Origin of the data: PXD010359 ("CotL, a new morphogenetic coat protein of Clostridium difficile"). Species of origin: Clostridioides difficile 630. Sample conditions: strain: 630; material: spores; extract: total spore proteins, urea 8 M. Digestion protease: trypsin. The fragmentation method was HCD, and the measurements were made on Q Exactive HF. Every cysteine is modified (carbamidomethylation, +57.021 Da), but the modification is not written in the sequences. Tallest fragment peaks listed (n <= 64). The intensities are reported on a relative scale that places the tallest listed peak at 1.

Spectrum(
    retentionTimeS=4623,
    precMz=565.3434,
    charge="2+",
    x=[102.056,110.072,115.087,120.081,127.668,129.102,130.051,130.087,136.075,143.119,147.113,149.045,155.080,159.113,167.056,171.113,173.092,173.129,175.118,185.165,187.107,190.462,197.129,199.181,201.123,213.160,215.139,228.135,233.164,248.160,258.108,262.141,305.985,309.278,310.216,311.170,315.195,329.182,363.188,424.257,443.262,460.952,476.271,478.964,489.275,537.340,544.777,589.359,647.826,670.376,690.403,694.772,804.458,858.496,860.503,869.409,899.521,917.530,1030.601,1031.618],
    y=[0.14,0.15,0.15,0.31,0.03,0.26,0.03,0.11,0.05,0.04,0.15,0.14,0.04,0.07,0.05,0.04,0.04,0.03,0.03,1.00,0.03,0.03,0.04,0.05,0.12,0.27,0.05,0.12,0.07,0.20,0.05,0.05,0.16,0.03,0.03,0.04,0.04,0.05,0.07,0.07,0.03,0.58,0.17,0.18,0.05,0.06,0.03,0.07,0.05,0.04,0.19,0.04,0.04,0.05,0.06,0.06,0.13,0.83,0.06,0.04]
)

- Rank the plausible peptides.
  1) VLGGLTLLDTK (0.99)

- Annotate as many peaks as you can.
  147.113 = y1 +K, 248.160 = y2 +T, 363.188 = y3 +D, 476.271 = y4 +L, 589.359 = y5 +L, 690.403 = y6 +T, 860.503 = y8 +GL, 917.530 = y9 +G, 213.160 = b2 +VL, 129.102 = y1-H2O, 130.087 = y1-NH3, 899.521 = y9-H2O, 185.165 = a2, 143.119 = internal-LG-CO, 171.113 = internal-LG, 197.129 = internal-LT-H2O, 215.139 = internal-LT, 228.135 = internal-LGG, 329.182 = internal-GGLT

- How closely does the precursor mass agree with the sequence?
  That is an error of -2.8 ppm, since the calculated m/z is 565.3450.